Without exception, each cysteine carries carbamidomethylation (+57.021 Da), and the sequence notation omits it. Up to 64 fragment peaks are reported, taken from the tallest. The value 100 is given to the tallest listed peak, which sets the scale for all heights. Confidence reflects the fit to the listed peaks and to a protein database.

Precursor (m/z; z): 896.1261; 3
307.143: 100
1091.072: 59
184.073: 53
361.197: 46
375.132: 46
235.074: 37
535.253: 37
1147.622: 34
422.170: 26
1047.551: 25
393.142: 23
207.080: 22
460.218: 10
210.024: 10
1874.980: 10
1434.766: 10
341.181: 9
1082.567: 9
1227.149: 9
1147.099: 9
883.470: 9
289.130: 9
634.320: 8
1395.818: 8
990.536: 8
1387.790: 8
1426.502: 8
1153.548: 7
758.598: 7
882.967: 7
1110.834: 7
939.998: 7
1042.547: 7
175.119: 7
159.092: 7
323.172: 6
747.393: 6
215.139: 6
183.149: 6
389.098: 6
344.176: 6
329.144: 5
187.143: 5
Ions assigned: TI-CO internal 187.14, a2 207.08, TI internal 215.14, b2 235.07, y2-H2O 289.13, y2 307.14, b4-CH4SO 329.14, b4-H2O 375.13, b4 393.14, y3 422.17, y4 535.25, y5 634.32, y6 747.39, y14(2+) 882.97, y14(2+) isotope 883.47, y17(2+) 1047.55, y18-NH3(2+) 1082.57, y18(2+) 1091.07, y19(2+) 1147.62
Top hit: M(+15.99)SGTISN(+0.98)TLEFLVRPFEIVLDCK (80%)
Observed mass: 2685.356 Da

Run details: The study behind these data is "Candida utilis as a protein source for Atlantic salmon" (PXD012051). Species of origin: Salmo salar. Recorded for this sample: material: blood plasma. Digest: trypsin. Instrument used: Q Exactive.